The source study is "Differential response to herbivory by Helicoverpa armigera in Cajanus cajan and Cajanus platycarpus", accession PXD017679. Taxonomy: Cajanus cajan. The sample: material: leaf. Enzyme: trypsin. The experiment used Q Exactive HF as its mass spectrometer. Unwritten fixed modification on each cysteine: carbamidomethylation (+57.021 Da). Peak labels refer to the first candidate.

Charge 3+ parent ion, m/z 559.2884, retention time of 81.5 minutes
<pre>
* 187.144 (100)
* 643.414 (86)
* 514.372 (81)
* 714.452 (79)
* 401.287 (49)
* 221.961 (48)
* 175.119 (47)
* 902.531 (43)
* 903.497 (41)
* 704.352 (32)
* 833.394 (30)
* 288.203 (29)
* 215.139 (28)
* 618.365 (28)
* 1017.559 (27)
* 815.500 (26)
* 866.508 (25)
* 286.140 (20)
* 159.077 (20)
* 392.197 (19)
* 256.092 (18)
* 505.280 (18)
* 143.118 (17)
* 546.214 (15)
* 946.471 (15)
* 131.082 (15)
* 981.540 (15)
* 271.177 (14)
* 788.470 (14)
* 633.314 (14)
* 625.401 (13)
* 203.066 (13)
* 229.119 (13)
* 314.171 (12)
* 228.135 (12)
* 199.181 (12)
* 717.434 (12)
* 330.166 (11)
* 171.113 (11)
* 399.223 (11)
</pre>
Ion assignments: y1 (175.119), y2 (288.203), y3 (401.287), y4 (514.372), y5 (643.414), y6 (714.452), y7 (815.500), y8 (902.531), y9 (1017.559), b2 (159.077), b6 (546.214), y2-NH3 (271.177), y5-H2O (625.401), b3-H2O (256.092), a2 (131.082), SD internal (203.066), NL internal (228.135), LD internal (229.119), AEL internal (314.171)
Assignment: ASDSANLDSTAELLIR (confidence 99%)
Chemical formula: C69H118N20O28
Theoretical neutral mass: 1674.8424 Da
Cleavages seen: 11 of 15
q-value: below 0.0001
Protein match: glutamate synthase (ferredoxin) (KK1_032080, A0A151RUY7)
Position in protein: 372-387
Species: Cajanus cajan
Observed mass: 1674.843 Da